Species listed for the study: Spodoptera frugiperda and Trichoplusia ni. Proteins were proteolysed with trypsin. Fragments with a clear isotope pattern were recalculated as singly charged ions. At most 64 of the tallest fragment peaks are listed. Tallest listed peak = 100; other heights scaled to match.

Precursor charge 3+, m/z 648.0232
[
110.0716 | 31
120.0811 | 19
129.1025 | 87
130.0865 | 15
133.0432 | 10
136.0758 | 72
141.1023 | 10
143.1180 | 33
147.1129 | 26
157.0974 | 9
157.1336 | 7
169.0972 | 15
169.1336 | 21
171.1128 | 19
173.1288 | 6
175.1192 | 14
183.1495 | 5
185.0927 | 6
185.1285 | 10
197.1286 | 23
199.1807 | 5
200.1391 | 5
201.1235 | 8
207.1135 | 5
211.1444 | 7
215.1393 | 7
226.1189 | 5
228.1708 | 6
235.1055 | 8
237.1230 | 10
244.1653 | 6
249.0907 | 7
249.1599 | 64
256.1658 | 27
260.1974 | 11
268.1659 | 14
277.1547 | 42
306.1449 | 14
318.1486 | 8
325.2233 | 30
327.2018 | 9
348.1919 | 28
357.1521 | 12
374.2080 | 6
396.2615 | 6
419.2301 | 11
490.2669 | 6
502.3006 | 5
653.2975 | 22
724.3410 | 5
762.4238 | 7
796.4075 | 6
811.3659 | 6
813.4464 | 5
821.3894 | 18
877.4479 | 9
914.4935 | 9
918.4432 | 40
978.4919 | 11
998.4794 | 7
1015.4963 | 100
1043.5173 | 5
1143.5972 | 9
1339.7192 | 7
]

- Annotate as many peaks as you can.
  y3+ 357.1521 | y6+ 653.2975 | y7+ 724.3410 | y8+ 821.3894 | y9+ 918.4432 | y10+ 1015.4963 | y11+ 1143.5972 | y13+ 1339.7192 | y15++ 762.4238 | b2+ 277.1547 | b3+ 348.1919 | b4+ 419.2301 | y6-H2O++ 318.1486 | y10-NH3+ 998.4794 | a2+ 249.1599 | internal AP-CO 141.1023 | internal AL-CO 157.1336 | internal AP 169.0972 | internal PV-CO 169.1336 | internal AL 185.1285 | internal PV 197.1286 | internal PQ 226.1189 | internal VK 228.1708 | internal AAL 256.1658 | internal APV 268.1659 | internal YAA 306.1449 | internal PVK 325.2233 | internal AALA 327.2018 | internal APVK 396.2615 | H immonium 110.0716 | Y immonium 136.0758

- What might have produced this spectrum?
  1. LYAALAPVKPPPAPQAHNS | almost certain

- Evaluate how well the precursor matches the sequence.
  The deviation from the calculated m/z of 648.0230 is +0.3 ppm.